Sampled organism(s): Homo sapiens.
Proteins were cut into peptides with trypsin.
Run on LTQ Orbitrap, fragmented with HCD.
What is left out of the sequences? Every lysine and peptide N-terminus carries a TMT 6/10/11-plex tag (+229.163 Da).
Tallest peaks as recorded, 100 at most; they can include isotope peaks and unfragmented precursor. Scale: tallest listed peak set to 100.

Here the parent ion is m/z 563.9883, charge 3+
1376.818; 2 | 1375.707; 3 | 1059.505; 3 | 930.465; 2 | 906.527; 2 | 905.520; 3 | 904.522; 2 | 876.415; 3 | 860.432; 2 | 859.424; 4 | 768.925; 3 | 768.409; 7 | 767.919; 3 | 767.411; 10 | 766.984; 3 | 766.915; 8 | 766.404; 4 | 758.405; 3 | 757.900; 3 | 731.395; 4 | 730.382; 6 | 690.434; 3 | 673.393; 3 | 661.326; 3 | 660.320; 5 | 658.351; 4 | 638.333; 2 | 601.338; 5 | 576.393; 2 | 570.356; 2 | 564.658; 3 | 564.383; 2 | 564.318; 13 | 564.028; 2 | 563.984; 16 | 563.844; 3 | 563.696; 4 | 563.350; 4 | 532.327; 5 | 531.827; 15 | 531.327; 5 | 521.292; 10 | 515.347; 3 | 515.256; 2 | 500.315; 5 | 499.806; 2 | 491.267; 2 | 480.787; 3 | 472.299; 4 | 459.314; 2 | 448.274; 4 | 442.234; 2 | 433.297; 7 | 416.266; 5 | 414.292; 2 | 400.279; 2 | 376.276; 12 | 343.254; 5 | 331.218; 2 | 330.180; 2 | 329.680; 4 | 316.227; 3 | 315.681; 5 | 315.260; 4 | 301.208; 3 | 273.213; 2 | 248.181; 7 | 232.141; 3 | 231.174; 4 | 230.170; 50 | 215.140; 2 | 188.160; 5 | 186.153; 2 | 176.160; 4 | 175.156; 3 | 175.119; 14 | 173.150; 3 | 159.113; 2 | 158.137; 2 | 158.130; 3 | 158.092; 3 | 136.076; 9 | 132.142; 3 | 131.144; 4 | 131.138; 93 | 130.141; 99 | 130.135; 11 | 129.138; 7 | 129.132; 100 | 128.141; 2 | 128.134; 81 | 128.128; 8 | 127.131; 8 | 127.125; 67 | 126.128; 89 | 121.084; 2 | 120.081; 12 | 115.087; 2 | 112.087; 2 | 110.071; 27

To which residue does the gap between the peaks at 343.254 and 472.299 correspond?
Delta = 129.045; match: glutamate (E) (residue mass 129.043).

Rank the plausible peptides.
LEEEEAEVKR
Confidence: very high, 99%
Also possible: none close

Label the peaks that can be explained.
129.132 is reporter ion, 130.141 is reporter ion, 131.138 is reporter ion, 126.128 is reporter ion, 128.134 is reporter ion, 127.125 is reporter ion, 230.170 is tag ion, 563.984 is p³⁺, 175.119 is y1, 564.318 is p³⁺ iso1, 130.135 is reporter ion, 127.131 is reporter ion, 128.128 is reporter ion, 129.138 is reporter ion, 730.382 is b4, 343.254 is b1, 416.266 is y5²⁺, 601.338 is b3, 315.260 is a1, 231.174 is tag ion iso1, 859.424 is b5, 131.144 is reporter ion, 472.299 is b2, 316.227 is y3²⁺, 158.092 is y1-NH3, 1059.505 is b7, 132.142 is reporter ion iso1, 480.787 is y6²⁺, 515.347 is y2-NH3, 128.141 is reporter ion, 112.087 is immonium R-NH3, 930.465 is b6, 860.432 is b5 iso1